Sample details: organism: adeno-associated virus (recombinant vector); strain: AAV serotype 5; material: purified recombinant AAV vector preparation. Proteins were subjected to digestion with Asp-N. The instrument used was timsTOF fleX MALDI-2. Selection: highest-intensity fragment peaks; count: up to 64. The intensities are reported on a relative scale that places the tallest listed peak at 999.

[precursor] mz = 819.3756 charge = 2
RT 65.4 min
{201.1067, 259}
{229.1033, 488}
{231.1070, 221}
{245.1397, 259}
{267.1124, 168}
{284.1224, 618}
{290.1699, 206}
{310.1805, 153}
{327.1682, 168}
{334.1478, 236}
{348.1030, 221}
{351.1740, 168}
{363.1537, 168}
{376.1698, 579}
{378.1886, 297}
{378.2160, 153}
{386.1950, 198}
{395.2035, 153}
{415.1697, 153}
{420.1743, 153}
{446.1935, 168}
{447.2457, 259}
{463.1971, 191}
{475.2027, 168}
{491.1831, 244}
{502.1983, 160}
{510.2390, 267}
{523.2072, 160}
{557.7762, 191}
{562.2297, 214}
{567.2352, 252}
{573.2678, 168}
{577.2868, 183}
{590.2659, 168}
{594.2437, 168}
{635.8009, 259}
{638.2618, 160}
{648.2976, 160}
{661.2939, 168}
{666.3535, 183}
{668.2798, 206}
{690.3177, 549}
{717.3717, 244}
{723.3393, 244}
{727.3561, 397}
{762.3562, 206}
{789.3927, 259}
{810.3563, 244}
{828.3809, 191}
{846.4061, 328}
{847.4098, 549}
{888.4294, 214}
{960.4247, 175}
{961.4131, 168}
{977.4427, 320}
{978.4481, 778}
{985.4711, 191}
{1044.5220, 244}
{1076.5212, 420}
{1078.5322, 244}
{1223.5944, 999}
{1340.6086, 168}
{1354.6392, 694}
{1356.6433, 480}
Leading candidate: DAPMFVMGVNHEKY
Estimated confidence: high
Modified residues: none | Chemical formula: C73H108N18O21S2 | Calculated mass: 1636.7378 Da | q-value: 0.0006 | Residues the ladder does not order: D1-P3, N10-E12, K13-Y14
Annotation: y2 (310.18), y5 (690.32), y6 (789.39), y7 (846.41), y8 (977.44), y9 (1076.52), y10 (1223.59), y11 (1354.64), b3 (284.12), b4 (415.17), b5 (562.23), b6 (661.29), y8-NH3 (960.42), precursor-H2O^2 (810.36), PMF internal (376.17), HEK internal (395.20)